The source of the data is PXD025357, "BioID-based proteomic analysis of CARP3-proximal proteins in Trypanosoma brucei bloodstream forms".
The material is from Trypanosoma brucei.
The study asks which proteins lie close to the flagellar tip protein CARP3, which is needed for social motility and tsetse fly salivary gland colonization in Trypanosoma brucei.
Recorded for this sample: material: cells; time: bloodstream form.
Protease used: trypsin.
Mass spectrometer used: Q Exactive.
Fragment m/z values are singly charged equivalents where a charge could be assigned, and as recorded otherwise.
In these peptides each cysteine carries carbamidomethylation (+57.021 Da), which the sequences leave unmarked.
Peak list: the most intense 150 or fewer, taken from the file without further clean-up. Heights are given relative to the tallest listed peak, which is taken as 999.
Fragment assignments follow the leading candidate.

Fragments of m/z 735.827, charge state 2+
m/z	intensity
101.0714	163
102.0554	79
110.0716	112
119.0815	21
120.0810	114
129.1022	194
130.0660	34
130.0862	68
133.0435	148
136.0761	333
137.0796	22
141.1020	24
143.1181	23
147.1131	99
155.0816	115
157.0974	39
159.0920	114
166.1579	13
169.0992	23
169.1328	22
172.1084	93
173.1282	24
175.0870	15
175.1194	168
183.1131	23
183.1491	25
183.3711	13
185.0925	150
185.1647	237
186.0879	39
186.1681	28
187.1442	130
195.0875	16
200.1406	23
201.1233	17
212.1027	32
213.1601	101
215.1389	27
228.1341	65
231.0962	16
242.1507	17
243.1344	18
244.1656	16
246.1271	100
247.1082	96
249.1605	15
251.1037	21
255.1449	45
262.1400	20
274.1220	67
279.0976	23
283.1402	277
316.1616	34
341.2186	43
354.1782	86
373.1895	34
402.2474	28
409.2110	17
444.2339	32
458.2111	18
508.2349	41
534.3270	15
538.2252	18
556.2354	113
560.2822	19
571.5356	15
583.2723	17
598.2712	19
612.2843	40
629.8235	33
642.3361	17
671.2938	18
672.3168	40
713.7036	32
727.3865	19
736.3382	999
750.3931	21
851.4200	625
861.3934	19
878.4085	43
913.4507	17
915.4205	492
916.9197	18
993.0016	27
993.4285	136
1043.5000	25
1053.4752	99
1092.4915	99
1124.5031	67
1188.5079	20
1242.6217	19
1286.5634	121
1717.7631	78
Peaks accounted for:
- 101.0714: immonium Q
- 120.0810: immonium F
- 136.0761: immonium Y
- 137.0796: immonium Y M+1
- 155.0816: b2
- 159.0920: immonium W
- 175.1194: y1
- 255.1449: a3
- 283.1402: b3
- 354.1782: b4
- 444.2339: y3-CH4SO
- 458.2111: y6^2
- 508.2349: y3
- 538.2252: b6-H2O
- 556.2354: b6
- 671.2938: y4
- 851.4200: y6-CH4SO
- 915.4205: y6
- 1053.4752: y8-CH4SO
- 1188.5079: y9
Call: PGQASDPFYWM[+15.9949]R
Probability: 80%
Other candidates: PGQASDPFYW[+15.9949]MR [15%]
Species: Trypanosoma brucei